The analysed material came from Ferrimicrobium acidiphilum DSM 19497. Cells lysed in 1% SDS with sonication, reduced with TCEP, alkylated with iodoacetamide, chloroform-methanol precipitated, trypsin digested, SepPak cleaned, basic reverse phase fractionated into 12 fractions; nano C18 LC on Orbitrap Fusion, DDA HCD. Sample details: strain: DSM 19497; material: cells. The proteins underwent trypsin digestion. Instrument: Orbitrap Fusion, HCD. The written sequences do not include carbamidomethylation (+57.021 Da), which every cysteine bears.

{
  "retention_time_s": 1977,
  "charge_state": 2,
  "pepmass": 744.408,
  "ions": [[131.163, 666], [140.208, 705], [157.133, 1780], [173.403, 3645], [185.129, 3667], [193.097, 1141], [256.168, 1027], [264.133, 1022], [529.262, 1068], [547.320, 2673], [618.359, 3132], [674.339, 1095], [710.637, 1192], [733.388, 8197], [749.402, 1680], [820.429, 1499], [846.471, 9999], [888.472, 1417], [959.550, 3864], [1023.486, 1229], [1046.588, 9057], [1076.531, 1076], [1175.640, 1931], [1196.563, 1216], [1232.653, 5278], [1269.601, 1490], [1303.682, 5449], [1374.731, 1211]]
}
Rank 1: IAAGESLIDAGLTTR
Match confidence: very high
Other candidates: -
Elemental formula: C63H110N18O23 | Explained intensity: 75% | Cleavages seen: 10 of 14 | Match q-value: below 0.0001 | Protein: Transcriptional regulatory protein DevR (DosR) (devR2, A0A0D8FTX0) | Residues: 118-132 | Measured neutral mass: 1486.801 Da
Fragment annotation:
  846.471 y(8)
  1046.588 y(10)
  733.388 y(7)
  1303.682 y(13)
  1232.653 y(12)
  959.550 y(9)
  185.129 b(2)
  618.359 y(6)
  547.320 y(5)
  1175.640 y(11)
  157.133 a(2)
  1374.731 y(14)
  529.262 b(6)
  256.168 b(3)